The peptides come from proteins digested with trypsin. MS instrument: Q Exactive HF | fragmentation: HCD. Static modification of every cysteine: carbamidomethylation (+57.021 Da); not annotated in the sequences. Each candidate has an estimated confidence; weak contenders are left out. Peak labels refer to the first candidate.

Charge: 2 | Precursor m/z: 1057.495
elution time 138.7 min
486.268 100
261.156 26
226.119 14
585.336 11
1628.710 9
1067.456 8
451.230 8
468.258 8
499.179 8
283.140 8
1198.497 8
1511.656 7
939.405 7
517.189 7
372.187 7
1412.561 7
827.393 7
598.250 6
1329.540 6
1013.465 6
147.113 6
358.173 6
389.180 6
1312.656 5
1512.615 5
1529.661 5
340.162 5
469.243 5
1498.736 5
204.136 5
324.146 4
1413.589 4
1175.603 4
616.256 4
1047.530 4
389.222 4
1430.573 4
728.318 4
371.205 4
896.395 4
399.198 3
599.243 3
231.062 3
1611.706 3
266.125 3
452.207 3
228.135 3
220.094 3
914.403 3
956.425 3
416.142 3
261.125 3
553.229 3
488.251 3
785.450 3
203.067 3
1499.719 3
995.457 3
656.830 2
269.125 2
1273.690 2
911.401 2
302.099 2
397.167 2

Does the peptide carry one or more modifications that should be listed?
The answer is no.

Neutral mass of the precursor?
Multiplying (m/z − 1.00728) by 2 gives a neutral mass of 2112.975 Da.

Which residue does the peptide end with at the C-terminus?
The residue is lysine (K).

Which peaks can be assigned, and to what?
147.113 [y1] | 203.067 [a2] | 204.136 [y2] | 226.119 [PQ internal] | 231.062 [b2] | 261.156 [y3] | 266.125 [HQ internal] | 283.140 [PQG internal] | 302.099 [b3] | 324.146 [WH internal] | 340.162 [PQGG internal] | 371.205 [y4-H2O] | 372.187 [y4-NH3] | 389.222 [y4] | 397.167 [HQM internal] | 416.142 [b4] | 452.207 [WHQ internal] | 469.243 [y5-NH3] | 486.268 [y5] | 499.179 [b5-H2O] | 517.189 [b5] | 585.336 [y6] | 598.250 [b6-H2O] | 616.256 [b6] | 656.830 [y12²⁺] | 785.450 [y8] | 911.401 [a8] | 939.405 [b8] | 1047.530 [y10] | 1067.456 [b9] | 1175.603 [y11] | 1198.497 [b10] | 1312.656 [y12] | 1329.540 [b11] | 1412.561 [b12-H2O] | 1430.573 [b12] | 1498.736 [y13] | 1511.656 [b13-H2O] | 1512.615 [b13-NH3] | 1529.661 [b13] | 1611.706 [b14-NH3] | 1628.710 [b14]

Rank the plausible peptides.
DDANTVWHQMMTVVPQGGK (99%)

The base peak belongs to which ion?
m/z 486.268 is y5: the last 5 residues (PQGGK), charge 1+.

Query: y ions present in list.
y1, y2, y3, y4, y5, y6, y8, y10, y11, y12 and y13.